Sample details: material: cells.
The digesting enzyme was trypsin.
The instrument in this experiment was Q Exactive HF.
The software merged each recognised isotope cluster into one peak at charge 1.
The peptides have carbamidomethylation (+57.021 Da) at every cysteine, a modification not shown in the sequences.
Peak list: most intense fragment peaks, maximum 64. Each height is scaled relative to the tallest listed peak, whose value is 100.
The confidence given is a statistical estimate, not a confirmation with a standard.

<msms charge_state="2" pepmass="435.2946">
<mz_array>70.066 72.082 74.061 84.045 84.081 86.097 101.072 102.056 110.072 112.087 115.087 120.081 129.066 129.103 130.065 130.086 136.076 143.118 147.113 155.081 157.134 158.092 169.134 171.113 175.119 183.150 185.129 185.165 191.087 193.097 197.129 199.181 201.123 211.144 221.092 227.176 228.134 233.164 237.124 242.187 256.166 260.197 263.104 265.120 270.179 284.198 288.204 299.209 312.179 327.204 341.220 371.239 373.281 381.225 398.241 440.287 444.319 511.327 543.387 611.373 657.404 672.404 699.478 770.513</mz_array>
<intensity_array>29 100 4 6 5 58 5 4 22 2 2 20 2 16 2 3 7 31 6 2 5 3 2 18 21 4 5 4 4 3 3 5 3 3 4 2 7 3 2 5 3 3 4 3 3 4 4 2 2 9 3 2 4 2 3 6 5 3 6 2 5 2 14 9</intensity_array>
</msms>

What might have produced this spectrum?
VAGVVALLK
Posterior probability: 99%
Next best: none

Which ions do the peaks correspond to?
immonium V at 72.08, immonium K-NH3 at 84.08, immonium L/I at 86.10, int AG-CO at 101.07, int AG at 129.07, y1-H2O at 129.10, y1-NH3 at 130.09, a2 at 143.12, y1 at 147.11, int AL-CO at 157.13, b2 at 171.11, int AL at 185.13, int LL-CO at 199.18, int LL at 227.18, b3 at 228.13, y2-H2O at 242.19, int GVV at 256.17, y2 at 260.20, int VAL at 284.20, a4 at 299.21, b4 at 327.20, y3 at 373.28, y4 at 444.32, y5 at 543.39, y7 at 699.48, y8 at 770.51

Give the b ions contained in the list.
b2, b3 and b4.